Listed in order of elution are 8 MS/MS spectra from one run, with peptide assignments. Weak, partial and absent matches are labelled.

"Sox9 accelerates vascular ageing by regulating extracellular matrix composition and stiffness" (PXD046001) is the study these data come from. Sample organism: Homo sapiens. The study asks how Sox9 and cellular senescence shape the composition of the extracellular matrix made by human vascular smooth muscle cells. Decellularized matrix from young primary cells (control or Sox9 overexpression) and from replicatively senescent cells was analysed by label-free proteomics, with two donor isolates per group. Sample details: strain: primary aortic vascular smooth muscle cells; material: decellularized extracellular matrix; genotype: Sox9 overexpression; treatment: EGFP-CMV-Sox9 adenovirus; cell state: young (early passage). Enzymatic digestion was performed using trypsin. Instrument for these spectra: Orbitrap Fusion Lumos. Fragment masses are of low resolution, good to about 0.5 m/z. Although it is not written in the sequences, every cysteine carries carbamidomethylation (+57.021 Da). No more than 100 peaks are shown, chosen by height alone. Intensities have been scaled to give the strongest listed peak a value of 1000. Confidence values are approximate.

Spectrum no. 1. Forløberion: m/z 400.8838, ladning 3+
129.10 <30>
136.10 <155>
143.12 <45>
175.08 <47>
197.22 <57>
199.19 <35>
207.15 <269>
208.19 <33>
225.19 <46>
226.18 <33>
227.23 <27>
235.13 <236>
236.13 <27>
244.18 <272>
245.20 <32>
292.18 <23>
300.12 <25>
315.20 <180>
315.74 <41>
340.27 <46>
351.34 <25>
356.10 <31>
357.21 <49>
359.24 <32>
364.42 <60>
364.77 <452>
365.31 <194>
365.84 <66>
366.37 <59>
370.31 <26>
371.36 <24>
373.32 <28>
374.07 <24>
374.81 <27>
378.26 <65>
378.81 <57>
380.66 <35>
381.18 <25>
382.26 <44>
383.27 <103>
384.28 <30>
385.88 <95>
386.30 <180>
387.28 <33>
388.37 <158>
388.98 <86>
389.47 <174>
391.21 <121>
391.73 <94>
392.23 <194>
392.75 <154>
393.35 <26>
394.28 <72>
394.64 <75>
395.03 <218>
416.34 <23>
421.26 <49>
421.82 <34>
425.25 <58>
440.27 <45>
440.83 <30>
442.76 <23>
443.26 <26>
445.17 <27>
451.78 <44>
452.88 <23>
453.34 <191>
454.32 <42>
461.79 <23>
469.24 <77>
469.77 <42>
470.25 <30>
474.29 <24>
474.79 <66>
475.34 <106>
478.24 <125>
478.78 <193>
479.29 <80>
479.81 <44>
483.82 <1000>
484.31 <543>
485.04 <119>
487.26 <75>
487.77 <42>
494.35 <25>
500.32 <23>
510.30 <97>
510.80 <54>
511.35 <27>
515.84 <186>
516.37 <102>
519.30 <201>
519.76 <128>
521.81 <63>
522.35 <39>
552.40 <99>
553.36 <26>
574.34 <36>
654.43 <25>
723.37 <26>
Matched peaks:
244.18 y2 +PK
357.21 y3 +L
494.35 y4 +H
483.82 y9 2+
235.13 b2 +YA
391.21 b4-H2O
207.15 a2
395.03 precursor-H2O 3+
136.10 Imm-Y
Suggested sequence: YASSANLHLPK (confidence 85%)

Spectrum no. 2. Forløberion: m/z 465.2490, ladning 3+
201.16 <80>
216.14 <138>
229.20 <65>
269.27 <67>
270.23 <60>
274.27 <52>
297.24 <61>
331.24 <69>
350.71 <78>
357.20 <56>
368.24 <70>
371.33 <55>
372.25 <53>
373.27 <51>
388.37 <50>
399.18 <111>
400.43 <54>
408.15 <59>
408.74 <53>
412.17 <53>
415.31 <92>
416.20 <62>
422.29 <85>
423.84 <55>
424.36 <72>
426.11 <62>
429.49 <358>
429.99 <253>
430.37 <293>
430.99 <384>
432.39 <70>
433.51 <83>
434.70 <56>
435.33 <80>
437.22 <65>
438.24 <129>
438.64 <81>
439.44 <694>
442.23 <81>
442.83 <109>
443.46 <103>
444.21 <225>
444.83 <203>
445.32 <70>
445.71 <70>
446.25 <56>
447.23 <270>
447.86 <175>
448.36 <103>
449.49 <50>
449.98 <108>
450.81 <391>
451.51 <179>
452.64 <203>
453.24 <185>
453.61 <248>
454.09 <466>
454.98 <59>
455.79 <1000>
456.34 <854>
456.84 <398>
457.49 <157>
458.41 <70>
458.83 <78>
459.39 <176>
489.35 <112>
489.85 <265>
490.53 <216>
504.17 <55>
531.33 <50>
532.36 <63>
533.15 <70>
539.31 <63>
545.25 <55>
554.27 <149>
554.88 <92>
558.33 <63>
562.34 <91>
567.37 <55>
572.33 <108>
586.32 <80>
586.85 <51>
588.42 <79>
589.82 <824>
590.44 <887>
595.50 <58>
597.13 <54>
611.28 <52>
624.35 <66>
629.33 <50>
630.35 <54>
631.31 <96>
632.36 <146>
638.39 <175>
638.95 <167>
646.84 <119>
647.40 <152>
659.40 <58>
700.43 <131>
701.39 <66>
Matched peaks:
331.24 y3 +ALK
201.16 b2 +EA
447.23 b8 2+
459.39 precursor-H2O 3+
Suggested sequence: EAQKFDSSLGALK (confidence 90%)

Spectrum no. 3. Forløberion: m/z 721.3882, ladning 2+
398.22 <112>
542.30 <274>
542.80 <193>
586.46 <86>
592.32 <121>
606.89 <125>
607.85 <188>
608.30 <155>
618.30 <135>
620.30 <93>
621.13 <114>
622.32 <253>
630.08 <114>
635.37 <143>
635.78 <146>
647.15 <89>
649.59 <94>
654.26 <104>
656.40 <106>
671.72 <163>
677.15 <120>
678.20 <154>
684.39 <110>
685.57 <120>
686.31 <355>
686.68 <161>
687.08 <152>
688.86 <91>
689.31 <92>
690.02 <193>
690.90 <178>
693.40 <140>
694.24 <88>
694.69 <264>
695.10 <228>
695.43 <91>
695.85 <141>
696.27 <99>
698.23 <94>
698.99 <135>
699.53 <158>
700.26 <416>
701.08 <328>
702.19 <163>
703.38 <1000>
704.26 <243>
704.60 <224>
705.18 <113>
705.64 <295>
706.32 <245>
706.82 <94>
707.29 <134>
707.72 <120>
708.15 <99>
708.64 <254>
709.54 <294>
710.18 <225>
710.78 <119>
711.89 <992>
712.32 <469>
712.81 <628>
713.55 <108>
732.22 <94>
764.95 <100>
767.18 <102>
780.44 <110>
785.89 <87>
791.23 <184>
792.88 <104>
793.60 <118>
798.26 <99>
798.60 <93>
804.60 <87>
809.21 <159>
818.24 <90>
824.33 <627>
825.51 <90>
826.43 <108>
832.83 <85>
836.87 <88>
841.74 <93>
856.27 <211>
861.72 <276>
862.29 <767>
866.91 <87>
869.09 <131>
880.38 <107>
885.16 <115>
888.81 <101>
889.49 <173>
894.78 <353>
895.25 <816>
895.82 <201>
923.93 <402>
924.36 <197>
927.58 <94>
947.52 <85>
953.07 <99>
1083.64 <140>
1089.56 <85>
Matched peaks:
586.46 y5
622.32 b6
856.27 b8 +SM[+15.9949]
1083.64 b10 +AR
711.89 precursor-H2O 2+
Suggested sequence: TGNHVLSM[+15.9949]ARLAR (confidence 90%)

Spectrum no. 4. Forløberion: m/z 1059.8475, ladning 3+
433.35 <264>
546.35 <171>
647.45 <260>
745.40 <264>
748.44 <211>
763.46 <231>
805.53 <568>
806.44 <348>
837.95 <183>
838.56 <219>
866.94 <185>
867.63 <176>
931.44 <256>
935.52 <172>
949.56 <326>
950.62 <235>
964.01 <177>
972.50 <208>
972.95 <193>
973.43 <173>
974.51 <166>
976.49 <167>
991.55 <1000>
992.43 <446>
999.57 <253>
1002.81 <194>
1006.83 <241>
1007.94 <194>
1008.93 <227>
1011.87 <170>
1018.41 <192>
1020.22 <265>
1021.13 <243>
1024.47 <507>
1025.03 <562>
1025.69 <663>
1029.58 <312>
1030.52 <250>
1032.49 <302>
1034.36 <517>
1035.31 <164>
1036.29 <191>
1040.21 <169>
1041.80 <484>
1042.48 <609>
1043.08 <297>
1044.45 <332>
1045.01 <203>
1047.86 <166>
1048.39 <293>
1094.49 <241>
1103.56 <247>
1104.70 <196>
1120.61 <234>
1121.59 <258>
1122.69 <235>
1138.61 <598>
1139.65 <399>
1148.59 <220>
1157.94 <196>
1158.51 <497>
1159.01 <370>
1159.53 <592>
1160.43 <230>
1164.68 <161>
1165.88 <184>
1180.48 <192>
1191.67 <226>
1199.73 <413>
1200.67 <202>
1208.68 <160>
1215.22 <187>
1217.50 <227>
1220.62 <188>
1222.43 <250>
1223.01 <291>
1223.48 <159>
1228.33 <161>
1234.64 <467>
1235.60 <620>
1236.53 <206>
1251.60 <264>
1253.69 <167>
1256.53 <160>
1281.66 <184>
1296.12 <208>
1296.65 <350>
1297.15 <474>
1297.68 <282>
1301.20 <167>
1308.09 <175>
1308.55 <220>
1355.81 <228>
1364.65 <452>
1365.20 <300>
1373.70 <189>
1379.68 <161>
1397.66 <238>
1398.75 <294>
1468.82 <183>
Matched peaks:
433.35 y3 +EER
546.35 y4 +L
647.45 y5 +T
748.44 y6 +T
805.53 y7 +G
991.55 y9 +GE
1138.61 y10 +F
1251.60 y11 +L
972.50 y19 2+
1164.68 y23 2+
763.46 b7
949.56 b9 +SV
1121.59 b11 +TA
1234.64 b12 +L
1468.82 b14 +YA
1120.61 y10-H2O
745.40 b7-H2O
806.44 y7 isotope
950.62 b9 isotope
992.43 y9 isotope
1139.65 y10 isotope
Suggested sequence: EGTQYALSVTALYASGAGDALFGEGTTLEER (confidence 99%)

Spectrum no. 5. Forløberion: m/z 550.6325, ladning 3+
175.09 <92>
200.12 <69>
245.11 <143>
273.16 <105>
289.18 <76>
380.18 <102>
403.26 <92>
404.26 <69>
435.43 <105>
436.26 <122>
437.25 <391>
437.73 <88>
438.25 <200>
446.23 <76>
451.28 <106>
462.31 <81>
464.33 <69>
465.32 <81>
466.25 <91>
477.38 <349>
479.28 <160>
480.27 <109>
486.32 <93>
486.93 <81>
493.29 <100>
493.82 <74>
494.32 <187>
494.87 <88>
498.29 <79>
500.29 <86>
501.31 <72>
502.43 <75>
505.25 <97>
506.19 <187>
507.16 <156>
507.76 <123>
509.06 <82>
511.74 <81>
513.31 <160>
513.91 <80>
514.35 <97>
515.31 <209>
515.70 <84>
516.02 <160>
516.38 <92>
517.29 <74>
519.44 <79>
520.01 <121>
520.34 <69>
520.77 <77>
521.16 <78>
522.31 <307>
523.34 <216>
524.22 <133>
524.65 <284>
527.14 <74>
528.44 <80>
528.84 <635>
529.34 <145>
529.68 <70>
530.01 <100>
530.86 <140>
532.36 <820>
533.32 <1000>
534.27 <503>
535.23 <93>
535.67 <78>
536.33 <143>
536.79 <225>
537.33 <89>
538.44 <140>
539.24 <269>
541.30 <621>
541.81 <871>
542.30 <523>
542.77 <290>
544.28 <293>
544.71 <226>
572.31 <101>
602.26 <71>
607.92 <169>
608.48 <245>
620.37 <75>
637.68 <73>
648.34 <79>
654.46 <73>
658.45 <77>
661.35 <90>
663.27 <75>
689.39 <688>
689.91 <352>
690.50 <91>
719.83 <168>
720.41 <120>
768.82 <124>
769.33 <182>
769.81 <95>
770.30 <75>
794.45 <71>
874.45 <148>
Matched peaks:
175.09 y1 +R
544.28 y5
437.25 y9 2+
608.48 y12 2+ +VDE
689.91 y13 2+ +Y
Suggested sequence: TLGYVDEAGTVKLAGR (confidence 55%)

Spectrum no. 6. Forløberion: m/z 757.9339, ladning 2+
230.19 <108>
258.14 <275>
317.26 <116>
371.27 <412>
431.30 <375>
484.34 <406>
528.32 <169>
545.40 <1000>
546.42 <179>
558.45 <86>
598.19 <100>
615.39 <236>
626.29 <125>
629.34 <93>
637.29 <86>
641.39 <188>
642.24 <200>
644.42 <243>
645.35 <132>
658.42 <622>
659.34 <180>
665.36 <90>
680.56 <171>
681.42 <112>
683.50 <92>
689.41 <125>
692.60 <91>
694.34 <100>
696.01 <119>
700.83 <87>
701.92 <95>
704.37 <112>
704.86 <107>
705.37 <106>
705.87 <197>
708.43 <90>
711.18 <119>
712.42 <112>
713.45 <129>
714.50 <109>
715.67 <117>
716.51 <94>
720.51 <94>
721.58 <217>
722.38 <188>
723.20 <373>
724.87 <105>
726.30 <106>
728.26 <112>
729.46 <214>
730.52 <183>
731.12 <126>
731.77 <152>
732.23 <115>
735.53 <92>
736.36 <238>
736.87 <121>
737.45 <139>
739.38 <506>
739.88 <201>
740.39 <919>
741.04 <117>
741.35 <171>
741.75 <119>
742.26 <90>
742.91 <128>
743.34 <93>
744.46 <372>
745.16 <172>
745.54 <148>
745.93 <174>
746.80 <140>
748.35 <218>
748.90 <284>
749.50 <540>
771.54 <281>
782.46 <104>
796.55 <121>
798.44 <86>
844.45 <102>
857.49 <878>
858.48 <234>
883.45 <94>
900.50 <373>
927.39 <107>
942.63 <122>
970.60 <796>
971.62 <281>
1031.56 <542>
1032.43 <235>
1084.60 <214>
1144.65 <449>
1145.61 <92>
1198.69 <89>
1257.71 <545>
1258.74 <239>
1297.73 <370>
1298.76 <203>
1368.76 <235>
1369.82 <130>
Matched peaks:
743.34 y7
857.49 y8 +N
970.60 y9 +I
545.40 b5
658.42 b6 +I
1297.73 b12
1368.76 b13 +A
528.32 b5-NH3
641.39 b6-NH3
748.90 precursor-H2O 2+
546.42 b5 isotope
659.34 b6 isotope
858.48 y8 isotope
971.62 y9 isotope
1298.76 b12 isotope
1369.82 b13 isotope
Suggested sequence: M[+15.9949]NLVAINGLLLEAK (confidence 70%)

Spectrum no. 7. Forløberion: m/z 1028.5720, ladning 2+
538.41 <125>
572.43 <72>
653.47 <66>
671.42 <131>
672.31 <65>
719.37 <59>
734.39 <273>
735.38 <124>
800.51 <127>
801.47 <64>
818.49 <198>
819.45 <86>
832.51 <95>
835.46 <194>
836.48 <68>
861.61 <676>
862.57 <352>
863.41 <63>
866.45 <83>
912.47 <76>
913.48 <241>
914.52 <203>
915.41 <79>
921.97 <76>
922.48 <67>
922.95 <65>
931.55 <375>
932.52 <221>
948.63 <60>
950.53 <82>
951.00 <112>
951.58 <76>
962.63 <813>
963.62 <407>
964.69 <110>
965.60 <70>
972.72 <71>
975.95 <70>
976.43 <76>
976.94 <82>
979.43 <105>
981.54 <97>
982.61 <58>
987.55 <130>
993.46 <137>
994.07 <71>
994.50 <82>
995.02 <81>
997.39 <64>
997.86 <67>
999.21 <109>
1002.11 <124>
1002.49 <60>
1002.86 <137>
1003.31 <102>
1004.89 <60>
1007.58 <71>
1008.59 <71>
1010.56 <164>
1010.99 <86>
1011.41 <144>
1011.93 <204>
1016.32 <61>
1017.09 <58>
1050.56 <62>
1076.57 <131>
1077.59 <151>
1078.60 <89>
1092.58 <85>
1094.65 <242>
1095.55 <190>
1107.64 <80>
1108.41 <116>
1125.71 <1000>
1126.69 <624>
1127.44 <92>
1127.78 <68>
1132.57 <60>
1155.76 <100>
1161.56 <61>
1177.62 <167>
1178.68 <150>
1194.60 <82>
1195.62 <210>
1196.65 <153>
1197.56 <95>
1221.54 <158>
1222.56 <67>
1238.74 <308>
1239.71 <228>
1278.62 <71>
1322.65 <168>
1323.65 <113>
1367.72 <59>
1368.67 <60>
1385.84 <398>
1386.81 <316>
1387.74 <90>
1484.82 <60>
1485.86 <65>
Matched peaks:
538.41 y4
861.61 y7 +PLL
962.63 y8 +T
1125.71 y9 +Y
1238.74 y10 +I
1385.84 y11 +F
1484.82 y12 +V
572.43 b5
671.42 b6 +V
818.49 b7 +F
931.55 b8 +I
1094.65 b9 +Y
1195.62 b10 +T
1107.64 y9-H2O
653.47 b6-H2O
800.51 b7-H2O
1076.57 b9-H2O
1177.62 b10-H2O
913.48 b8-H2O or y15-H2O 2+
672.31 b6 isotope
819.45 b7 isotope
862.57 y7 isotope
932.52 b8 isotope
963.62 y8 isotope
1095.55 b9 isotope
1126.69 y9 isotope
1178.68 b10-H2O isotope
1196.65 b10 isotope
1239.71 y10 isotope
1386.81 y11 isotope
1485.86 y12 isotope
Suggested sequence: VLTEEVFIYTPLLSYLR (confidence 99%)

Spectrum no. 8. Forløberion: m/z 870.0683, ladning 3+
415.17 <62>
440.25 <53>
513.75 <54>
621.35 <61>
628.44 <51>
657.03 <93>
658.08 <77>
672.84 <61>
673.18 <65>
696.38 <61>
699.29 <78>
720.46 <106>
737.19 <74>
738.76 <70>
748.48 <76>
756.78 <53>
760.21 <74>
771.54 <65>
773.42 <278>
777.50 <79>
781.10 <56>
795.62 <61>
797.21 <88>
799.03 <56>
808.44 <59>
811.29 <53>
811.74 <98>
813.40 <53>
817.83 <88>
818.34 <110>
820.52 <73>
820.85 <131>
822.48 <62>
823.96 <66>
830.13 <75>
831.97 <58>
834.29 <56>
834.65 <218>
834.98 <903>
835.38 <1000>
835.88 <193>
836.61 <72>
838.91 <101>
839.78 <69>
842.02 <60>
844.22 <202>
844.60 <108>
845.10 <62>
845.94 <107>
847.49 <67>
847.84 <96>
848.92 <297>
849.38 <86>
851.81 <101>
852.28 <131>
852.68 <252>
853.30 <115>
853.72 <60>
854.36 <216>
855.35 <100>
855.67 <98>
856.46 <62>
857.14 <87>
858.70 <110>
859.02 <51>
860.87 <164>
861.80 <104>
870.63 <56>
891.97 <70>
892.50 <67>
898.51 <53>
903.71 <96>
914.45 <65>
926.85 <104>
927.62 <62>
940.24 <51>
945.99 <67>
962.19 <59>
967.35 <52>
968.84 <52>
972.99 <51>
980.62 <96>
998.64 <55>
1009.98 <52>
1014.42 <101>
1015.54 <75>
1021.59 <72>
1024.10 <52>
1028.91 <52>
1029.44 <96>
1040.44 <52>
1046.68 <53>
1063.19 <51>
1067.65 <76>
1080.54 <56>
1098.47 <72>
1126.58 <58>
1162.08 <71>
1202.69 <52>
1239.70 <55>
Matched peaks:
854.36 b15 2+
844.60 y14-H2O 2+
1014.42 b9-H2O
Suggested sequence: MKLSEKADETVTEMNFSNEYNK (confidence 90%)